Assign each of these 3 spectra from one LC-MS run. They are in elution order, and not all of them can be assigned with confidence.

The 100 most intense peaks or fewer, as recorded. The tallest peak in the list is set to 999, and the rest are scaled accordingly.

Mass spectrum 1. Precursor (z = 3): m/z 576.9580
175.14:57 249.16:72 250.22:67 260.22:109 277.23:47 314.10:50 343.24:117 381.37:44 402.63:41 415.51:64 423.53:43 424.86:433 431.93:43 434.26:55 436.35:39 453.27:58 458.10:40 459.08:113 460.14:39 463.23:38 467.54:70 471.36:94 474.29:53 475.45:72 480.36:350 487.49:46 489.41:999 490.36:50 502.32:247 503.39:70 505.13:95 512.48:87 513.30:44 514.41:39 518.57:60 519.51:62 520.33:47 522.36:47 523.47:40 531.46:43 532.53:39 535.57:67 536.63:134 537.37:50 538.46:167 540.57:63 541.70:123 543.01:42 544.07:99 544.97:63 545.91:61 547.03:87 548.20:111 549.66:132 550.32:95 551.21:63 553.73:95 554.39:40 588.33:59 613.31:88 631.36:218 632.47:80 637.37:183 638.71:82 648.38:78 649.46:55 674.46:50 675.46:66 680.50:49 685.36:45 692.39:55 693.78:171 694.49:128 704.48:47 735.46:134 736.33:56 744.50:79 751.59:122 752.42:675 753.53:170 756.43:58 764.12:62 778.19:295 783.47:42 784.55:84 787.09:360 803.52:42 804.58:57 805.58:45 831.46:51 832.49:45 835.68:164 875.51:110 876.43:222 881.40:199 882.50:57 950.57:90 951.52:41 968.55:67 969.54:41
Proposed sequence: RAD[Dehydrated]QLADESLESTRR (outside chance); else RADQLAD[Dehydrated]ESLESTRR (outside chance)
The site of the modification is ambiguous.
Neutral mass: 1727.852 Da
Ion assignments, taking the likeliest candidate: 175.14 is y1, 260.22 is y4++, 424.86 is y7++, 453.27 is b4, 480.36 is y8-H2O++, 489.41 is y8++, 502.32 is y4-NH3, 503.39 is y4-NH3 13C, 541.70 is b10++, 547.03 is y9++, 631.36 is y5-NH3, 632.47 is y5-NH3 13C, 637.37 is b6, 638.71 is y11++, 648.38 is y5, 751.59 is y13++, 752.42 is b7, 753.53 is b7 13C, 778.19 is b14++ or y14-H2O++, 787.09 is y14++, 881.40 is b8, 882.50 is b8 13C, 968.55 is b9, 969.54 is b9 13C

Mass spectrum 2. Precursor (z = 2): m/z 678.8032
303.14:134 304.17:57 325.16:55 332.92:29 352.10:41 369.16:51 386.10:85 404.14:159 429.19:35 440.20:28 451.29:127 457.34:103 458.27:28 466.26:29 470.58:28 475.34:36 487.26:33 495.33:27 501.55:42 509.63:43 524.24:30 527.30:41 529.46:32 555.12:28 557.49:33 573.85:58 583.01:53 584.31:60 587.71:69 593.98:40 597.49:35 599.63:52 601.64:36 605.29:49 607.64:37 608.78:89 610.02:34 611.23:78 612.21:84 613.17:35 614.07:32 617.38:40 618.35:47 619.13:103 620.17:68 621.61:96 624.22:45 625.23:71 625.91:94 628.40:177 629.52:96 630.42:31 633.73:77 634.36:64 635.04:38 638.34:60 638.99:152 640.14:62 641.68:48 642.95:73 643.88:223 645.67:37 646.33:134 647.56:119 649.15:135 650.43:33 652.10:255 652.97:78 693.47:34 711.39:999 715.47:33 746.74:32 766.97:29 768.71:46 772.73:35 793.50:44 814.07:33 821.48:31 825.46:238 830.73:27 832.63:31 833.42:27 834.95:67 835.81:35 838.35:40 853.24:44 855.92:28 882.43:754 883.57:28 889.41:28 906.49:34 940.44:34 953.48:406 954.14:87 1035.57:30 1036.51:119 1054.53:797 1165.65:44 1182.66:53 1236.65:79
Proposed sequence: C[Propionamide]QTAGNPYFER (favoured)
Neutral mass: 1355.592 Da
Ion assignments: 303.14 is b2, 304.17 is y2, 386.10 is b3-H2O, 404.14 is b3, 451.29 is y3, 457.34 is b4-H2O, 475.34 is b4, 618.35 is a6, 628.40 is b6-H2O, 629.52 is b6-H2O 13C, 646.33 is b6, 711.39 is y5, 825.46 is y6, 882.43 is y7, 883.57 is y7 13C, 889.41 is b8-NH3, 906.49 is b8, 953.48 is y8, 1036.51 is y9-H2O or b9-NH3, 1054.53 is y9

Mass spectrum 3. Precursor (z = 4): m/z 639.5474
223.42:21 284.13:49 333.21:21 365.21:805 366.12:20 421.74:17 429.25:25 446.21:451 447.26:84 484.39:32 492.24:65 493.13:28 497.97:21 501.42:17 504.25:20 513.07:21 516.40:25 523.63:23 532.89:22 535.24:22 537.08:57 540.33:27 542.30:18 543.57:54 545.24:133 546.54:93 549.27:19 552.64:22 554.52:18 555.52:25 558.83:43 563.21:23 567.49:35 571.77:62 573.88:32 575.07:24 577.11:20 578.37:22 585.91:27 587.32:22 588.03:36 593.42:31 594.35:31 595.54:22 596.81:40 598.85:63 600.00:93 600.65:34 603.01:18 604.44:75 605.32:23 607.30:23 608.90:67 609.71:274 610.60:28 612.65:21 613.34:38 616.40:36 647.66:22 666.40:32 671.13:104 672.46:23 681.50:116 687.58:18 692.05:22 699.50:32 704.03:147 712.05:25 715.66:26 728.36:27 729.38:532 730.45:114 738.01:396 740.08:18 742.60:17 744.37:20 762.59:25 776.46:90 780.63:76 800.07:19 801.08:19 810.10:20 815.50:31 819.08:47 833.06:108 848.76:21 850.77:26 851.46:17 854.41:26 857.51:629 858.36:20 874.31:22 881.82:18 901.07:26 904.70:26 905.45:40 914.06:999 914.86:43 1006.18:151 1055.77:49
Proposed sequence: TNSAVRTC[Carbamidomethyl]GFDFGGNIIM[Oxidation]FSTDK isolated at M+1 (outside chance)
Neutral mass: 2554.160 Da (M+1 peak)
Ion assignments: 446.21 is b8++, 600.00 is y11++, 744.37 is y6, 833.06 is y15++, 857.51 is y7, 858.36 is y7 13C

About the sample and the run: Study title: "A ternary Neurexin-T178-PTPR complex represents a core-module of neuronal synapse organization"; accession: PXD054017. Species listed for the study: Mus musculus and Rattus norvegicus. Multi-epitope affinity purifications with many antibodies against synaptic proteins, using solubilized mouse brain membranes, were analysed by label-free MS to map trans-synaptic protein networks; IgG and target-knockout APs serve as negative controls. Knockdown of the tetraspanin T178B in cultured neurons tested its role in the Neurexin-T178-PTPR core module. Experimental condition: material: brain membrane fraction; treatment: affinity purification with anti-GBRA1; method: Orbitrap Elite, CID top10. Enzymatic digestion was performed using trypsin. Fragment ions were generated by CID. Fragment masses are of low resolution, good to about 0.5 m/z.